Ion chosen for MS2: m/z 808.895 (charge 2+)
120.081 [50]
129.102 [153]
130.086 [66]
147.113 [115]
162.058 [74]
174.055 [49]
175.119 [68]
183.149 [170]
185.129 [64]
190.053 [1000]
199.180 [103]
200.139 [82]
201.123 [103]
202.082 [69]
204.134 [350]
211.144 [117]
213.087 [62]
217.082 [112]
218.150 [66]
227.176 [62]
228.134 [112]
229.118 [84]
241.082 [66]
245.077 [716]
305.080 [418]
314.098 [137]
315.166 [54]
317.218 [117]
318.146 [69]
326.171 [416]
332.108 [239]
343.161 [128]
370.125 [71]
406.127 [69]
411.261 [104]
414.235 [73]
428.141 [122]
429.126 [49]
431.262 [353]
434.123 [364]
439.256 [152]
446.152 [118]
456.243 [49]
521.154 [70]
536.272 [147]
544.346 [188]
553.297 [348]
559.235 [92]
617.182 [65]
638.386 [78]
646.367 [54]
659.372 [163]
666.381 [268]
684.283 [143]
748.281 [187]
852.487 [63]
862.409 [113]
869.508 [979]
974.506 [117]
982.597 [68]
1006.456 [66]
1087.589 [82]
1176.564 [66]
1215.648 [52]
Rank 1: [+42.0106]-M[+15.9949]DESNIPIDINIGK
Match confidence: firm, 99%
Modifications: acetylation on the N-terminus and oxidation on M1 | Backbone bonds with an ion: 12 of 13 | Measured neutral mass: 1615.775 Da
Marked peaks:
129.102 y1-H2O
130.086 y1-NH3
147.113 y1
162.058 a1
183.149 int. IP-CO
190.053 b1
200.139 int. NI-CO
201.123 int. ID-CO
202.082 int. SN
204.134 y2
211.144 int. IP
217.082 int. ES
228.134 int. NI
229.118 int. ID
241.082 b2-CH4SO
245.077 int. DE
305.080 b2
314.098 int. DES-H2O
315.166 int. SNI
317.218 y3
326.171 int. PID
332.108 int. DES
343.161 int. DIN
370.125 b3-CH4SO
406.127 a3
414.235 y4-NH3
431.262 y4
434.123 b3
439.256 int. IPID
446.152 int. DESN
456.243 int. IDIN
521.154 b4
544.346 y5
553.297 int. PIDIN
617.182 b5-H2O
659.372 y6
666.381 int. PIDINI
684.283 b6-CH4SO
748.281 b6
852.487 y8-NH3
869.508 y8
982.597 y9

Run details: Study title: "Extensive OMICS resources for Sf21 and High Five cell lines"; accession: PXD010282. Species listed for the study: Spodoptera frugiperda and Trichoplusia ni. Experimental condition: strain: Sf21; material: cells; extract: tryptic peptides, high pH reversed-phase prefractionated; method: MaxQuant Andromeda peak list, HCD FTMS. Digestion was done with trypsin. Fragment peaks have been charge-reduced to 1+ wherever their charge could be determined.